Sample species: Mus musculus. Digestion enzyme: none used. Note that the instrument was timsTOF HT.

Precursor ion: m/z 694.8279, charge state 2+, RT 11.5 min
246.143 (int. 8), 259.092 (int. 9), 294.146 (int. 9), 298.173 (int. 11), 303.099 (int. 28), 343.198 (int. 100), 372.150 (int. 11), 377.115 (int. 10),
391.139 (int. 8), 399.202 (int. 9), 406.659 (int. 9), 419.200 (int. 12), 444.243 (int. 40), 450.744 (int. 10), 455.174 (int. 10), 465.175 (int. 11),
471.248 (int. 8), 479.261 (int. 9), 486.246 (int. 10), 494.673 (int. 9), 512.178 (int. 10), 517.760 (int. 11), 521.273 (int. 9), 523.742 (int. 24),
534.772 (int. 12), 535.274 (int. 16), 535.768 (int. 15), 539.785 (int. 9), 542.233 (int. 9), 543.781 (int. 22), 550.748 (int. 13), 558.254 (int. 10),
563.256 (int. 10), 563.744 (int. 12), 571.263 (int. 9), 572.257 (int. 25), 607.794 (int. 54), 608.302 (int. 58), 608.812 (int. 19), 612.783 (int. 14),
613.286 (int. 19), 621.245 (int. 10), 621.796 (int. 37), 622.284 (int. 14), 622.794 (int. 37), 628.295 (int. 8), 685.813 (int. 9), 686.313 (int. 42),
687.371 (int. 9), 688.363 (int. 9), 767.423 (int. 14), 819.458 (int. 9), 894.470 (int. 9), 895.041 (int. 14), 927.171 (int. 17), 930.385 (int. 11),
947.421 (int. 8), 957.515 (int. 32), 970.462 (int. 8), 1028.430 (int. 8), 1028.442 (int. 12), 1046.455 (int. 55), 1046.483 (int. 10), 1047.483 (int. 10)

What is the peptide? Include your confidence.
(ac)-MEEGGRDKTPVQ 0.99

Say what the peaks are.
246.143 y2 | 259.092 internal EE | 303.099 b2 | 343.198 y3 | 444.243 y4 | 450.744 y8(2+) | 479.261 y9(2+) | 523.742 b9(2+) | 534.772 y10-H2O(2+) | 535.274 y10-NH3(2+) | 543.781 y10(2+) | 563.256 b10-H2O(2+) | 563.744 b10-NH3(2+) | 572.257 b10(2+) | 608.302 y11(2+) | 612.783 b11-H2O(2+) | 613.286 b11-NH3(2+) | 621.796 b11(2+) | 685.813 precursor-H2O(2+) | 686.313 precursor-NH3(2+) | 687.371 y6 | 957.515 y9 | 1028.442 b9-H2O | 1046.455 b9

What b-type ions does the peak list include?
b2, b9, b10 and b11.